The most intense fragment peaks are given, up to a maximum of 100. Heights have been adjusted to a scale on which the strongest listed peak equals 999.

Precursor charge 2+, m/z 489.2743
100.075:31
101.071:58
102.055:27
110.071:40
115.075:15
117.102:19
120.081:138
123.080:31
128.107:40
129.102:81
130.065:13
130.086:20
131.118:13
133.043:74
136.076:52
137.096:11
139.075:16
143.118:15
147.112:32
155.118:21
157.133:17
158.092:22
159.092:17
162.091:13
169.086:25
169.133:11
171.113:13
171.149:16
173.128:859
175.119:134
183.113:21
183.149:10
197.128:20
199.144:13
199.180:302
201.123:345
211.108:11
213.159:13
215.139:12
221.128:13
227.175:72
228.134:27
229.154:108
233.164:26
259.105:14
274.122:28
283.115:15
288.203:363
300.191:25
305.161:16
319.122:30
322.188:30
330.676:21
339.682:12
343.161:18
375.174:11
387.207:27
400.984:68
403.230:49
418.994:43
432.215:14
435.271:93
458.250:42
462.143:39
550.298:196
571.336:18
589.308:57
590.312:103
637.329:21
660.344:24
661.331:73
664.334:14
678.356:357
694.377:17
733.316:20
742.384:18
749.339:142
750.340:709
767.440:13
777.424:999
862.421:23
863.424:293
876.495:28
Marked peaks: y1+ +R (175.119), y2+ +F (322.188), y3+ +L (435.271), y4+ +D (550.298), y5+ +Q (678.356), y5++ (339.682), y6+ +V (777.424), y7+ +V (876.495), b2+ +TV (201.123), b3+ +V (300.191), y1-NH3+ (158.092), y2-NH3+ (305.161), y5-H2O+ (660.344), y5-NH3+ (661.331), y5-H2O++ (330.676), b2-H2O+ (183.113), a2+ (173.128), internal VV-CO (171.149), internal VV (199.144), internal VQ (228.134), internal VQD (343.161), imm(Q) (101.071), imm(F) (120.081)
Peptide: TVVQDLFR
Match probability: 0.99
Modified residues: none
Theoretical neutral mass: 976.5342 Da
Error: -0.1 ppm
Matched intensity: 51%
Bonds covered: 7 of 7
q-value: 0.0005
Neutral mass: 976.534 Da
Order taken from the database: none

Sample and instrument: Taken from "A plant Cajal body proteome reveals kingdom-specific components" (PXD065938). This one is from Nicotiana benthamiana. Sample conditions: material: leaf nuclear fractions and isolated Cajal bodies; extract: fluorescence-activated sorted nuclei and particles, crosslink reversed; method: label-free, Orbitrap Exploris 480, top20 HCD; pooled peak list. Digestion enzyme: trypsin. Fragment m/z values are singly charged equivalents where a charge could be assigned, and as recorded otherwise.